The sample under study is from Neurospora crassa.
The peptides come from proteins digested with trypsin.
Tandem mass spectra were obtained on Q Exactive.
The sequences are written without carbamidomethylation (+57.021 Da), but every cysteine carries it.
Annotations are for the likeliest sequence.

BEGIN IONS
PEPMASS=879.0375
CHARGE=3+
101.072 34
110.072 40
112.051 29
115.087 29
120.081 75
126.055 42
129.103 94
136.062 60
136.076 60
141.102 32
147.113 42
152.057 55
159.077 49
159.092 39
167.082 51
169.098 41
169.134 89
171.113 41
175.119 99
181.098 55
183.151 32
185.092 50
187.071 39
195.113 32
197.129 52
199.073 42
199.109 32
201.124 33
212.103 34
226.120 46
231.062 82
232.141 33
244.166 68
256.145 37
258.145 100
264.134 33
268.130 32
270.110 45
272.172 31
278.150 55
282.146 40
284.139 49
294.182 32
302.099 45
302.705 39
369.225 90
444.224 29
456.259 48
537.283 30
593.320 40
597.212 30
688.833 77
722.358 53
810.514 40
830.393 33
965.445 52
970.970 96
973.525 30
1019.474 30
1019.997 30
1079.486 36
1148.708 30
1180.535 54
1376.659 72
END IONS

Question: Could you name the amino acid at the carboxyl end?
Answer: That is arginine (R).

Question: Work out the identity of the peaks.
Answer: 175.119 y1; 272.172 y2; 369.225 y3; 456.259 y4; 593.320 y5; 722.358 y6; 965.445 y9; 1079.486 y10; 1180.535 y11; 1376.659 y13; 688.833 y13++; 830.393 y15++; 970.970 y18++; 231.062 b2; 302.099 b3; 597.212 b6-H3PO4; 264.134 internal PPS-H2O; 282.146 internal PPS; 110.072 imm H; 159.092 imm W

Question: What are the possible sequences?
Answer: DDADT(+79.97)PPPSPWPVTNGADEHSPPR
Probability correct: 0.90
Other possibilities: DDADTPPPS(+79.97)PWPVTNGADEHSPPR, 0.10
These differ only in where the modification sits.

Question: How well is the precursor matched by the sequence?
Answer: Calc. m/z 879.0414, error -4.4 ppm.

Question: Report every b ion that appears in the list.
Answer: b2 and b3.

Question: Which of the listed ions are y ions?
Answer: y1, y2, y3, y4, y5, y6, y9, y10, y11, y13, y15 and y18.

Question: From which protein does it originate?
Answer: Pps1 dual specificty phosphatase (NCU03426, Q1K5C2), residues 54 to 77.